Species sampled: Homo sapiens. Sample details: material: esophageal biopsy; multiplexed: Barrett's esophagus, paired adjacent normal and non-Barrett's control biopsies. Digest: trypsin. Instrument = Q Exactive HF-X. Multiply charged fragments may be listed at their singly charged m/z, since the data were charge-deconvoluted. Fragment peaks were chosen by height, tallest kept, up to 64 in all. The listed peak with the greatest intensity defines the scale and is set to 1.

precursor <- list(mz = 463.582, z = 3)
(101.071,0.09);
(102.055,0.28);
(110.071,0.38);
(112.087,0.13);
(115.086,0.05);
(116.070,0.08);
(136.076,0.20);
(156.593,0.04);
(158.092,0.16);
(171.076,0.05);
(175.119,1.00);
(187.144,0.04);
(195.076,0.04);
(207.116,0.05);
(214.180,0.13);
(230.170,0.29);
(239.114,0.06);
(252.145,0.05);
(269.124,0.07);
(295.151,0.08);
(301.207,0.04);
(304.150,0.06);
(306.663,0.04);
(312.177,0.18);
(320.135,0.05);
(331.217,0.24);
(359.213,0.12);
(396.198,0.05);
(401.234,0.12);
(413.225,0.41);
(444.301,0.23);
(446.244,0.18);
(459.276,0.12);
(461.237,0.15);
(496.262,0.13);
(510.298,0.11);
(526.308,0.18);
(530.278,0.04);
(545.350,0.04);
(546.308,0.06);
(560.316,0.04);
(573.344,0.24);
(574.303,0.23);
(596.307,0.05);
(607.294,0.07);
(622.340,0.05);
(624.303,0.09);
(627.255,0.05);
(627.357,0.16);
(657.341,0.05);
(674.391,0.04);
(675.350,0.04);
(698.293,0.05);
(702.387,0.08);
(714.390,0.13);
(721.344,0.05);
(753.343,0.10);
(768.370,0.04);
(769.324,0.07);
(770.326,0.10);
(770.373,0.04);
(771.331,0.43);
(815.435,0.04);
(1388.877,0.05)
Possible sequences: {"(tmt)-ESQTSTLTHR": "confident, 99%"}
Calculated mass: 1387.7258 Da
Intensity explained: 57%
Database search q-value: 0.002
From protein: Mucin-4 (MUC4, Q99102)
Precursor neutral mass: 1387.724 Da
Order not shown by the fragments: none
Interpreted peaks:
- 175.119: y1 +R
- 312.177: y2 +H
- 156.593: y2++
- 413.225: y3 +T
- 207.116: y3++
- 526.308: y4 +L
- 627.357: y5 +T
- 714.390: y6 +S
- 815.435: y7 +T
- 359.213: b1 +(tmt)-E
- 446.244: b2 +S
- 574.303: b3 +Q
- 675.350: b4 +T
- 158.092: y1-NH3
- 295.151: y2-NH3
- 396.198: y3-NH3
- 657.341: b4-H2O
- 331.217: a1
- 546.308: a3
- 239.114: int TH
- 101.071: Q immonium
- 102.055: E immonium
- 110.071: H immonium
- 112.087: R-NH3 immonium
- 230.170: tag ion